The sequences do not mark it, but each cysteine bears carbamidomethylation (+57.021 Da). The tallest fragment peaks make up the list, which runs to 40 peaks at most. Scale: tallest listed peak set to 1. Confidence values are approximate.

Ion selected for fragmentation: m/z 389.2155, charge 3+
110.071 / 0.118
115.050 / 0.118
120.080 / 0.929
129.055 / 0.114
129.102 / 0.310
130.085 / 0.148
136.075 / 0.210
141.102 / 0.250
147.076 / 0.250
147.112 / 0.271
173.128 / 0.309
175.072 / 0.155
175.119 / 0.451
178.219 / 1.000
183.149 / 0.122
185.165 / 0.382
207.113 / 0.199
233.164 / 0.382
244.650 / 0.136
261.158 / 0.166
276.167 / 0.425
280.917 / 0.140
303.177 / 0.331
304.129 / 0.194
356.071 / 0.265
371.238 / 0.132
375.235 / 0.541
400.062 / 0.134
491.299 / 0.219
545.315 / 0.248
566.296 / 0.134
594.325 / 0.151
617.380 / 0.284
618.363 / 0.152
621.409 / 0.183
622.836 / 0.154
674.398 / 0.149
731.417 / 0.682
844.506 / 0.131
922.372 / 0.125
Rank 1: SSFINK[GG]VTR
Certainty: almost certain, 99%
Alternatives: none
Modifications: a diglycine remnant of ubiquitin on K6; Monoisotopic mass: 1164.6251 Da; Mass error: -0.4 ppm; Explained intensity: 37%; Cleavages seen: 7 of 8; From protein: GTP-binding protein 4 (GTPBP4, Q9BZE4); Residues: 182-190; Protein's organism: Homo sapiens; Precursor neutral mass: 1164.625 Da; Order not shown by the fragments: none
Peak labels: 120.080 Imm-F, 147.076 a2, 175.072 b2, 175.119 y1, 276.167 y2, 304.129 b3-H2O, 375.235 y3, 617.380 y4, 731.417 y5, 844.506 y6

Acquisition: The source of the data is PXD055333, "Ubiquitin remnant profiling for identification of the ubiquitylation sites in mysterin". Sample: Homo sapiens. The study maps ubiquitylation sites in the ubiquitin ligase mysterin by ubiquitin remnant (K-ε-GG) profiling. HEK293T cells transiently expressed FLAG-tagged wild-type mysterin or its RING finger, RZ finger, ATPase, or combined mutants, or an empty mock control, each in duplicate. Recorded for this sample: strain: HEK293T; material: cells; extract: K-ε-GG ubiquitin remnant peptide enrichment. Protein cleavage by trypsin. Measured on Orbitrap Fusion Lumos (HCD).